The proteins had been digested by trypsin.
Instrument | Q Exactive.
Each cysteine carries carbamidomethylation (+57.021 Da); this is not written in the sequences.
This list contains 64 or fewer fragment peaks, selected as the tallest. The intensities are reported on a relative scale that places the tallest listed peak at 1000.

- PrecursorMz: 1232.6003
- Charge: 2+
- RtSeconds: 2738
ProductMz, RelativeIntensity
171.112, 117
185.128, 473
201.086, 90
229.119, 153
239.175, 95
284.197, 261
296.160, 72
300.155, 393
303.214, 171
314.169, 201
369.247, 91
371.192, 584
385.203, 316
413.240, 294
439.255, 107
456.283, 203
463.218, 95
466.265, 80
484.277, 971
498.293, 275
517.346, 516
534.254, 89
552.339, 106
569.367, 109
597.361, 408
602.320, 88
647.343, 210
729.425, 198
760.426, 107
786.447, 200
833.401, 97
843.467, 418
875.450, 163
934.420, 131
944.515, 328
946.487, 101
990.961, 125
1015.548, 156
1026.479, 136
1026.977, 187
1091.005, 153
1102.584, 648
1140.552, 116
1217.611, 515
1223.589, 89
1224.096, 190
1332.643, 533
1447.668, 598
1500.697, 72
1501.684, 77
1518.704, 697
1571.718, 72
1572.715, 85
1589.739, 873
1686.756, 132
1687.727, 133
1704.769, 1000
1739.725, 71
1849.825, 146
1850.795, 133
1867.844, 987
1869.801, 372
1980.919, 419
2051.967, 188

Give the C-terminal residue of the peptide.
Lysine (K).

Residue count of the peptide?
24 amino acid residues.

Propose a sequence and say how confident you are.
IAVEALYDAADDDSATGGPDTIRK
Probability: 0.99

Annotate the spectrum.
- 303.214: y2 +RK
- 517.346: y4 +TI
- 729.425: y6 +PD
- 786.447: y7 +G
- 843.467: y8 +G
- 944.515: y9 +T
- 1015.548: y10 +A
- 1102.584: y11 +S
- 1217.611: y12 +D
- 1332.643: y13 +D
- 1447.668: y14 +D
- 1518.704: y15 +A
- 1589.739: y16 +A
- 1704.769: y17 +D
- 1867.844: y18 +Y
- 934.420: y18++
- 1980.919: y19 +L
- 990.961: y19++
- 2051.967: y20 +A
- 1026.479: y20++
- 1091.005: y21++ +E
- 185.128: b2 +IA
- 284.197: b3 +V
- 413.240: b4 +E
- 484.277: b5 +A
- 597.361: b6 +L
- 760.426: b7 +Y
- 875.450: b8 +D
- 946.487: b9 +A
- 1500.697: y15-H2O
- 1501.684: y15-NH3
- 1571.718: y16-H2O
- 1572.715: y16-NH3
- 1686.756: y17-H2O
- 1687.727: y17-NH3
- 1849.825: y18-H2O
- 1850.795: y18-NH3
- 466.265: b5-H2O
- 456.283: a5
- 569.367: a6
- 1223.589: prec-H2O++
- 171.112: internal-AV
- 201.086: internal-EA
- 229.119: internal-VE
- 296.160: internal-EAL-H2O
- 300.155: internal-AVE
- 314.169: internal-EAL
- 371.192: internal-AVEA
- 463.218: internal-ALYD
- 1026.977: y20++ isotope
- 1224.096: prec-H2O++ isotope

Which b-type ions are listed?
b2, b3, b4, b5, b6, b7, b8 and b9.

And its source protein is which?
Proteasome subunit beta (prcB, Q0RLT7), residues 213 to 236.

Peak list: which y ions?
y2, y4, y6, y7, y8, y9, y10, y11, y12, y13, y14, y15, y16, y17, y18, y19, y20 and y21.